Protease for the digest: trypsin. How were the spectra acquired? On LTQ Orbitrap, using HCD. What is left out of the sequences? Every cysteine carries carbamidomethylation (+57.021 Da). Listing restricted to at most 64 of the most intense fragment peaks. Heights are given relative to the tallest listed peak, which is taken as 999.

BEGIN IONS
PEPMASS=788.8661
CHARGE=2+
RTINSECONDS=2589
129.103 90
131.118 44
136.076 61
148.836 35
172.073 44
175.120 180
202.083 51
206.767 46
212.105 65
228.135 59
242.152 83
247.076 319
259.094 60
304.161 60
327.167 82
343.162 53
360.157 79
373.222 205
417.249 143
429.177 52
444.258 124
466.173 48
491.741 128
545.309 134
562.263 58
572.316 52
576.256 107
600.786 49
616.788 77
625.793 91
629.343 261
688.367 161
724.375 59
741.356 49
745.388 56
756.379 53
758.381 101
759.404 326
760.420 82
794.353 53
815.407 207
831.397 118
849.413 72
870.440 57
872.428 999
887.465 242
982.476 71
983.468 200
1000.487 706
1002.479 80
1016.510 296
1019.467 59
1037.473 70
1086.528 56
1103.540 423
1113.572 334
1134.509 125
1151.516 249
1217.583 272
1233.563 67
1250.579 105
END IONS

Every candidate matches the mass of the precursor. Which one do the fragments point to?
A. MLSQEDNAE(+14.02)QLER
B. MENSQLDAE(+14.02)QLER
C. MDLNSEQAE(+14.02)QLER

C.

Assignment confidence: very likely
Ions assigned: [(1103.540, "y9"), (759.404, "y6"), (247.076, "b2"), (1016.510, "y8"), (1217.583, "y10"), (887.465, "y7"), (175.120, "y1"), (688.367, "y5"), (417.249, "y3"), (545.309, "y4"), (360.157, "b3"), (304.161, "y2"), (870.440, "y7-NH3"), (343.162, "int(DLN)"), (600.786, "y10-NH3++")]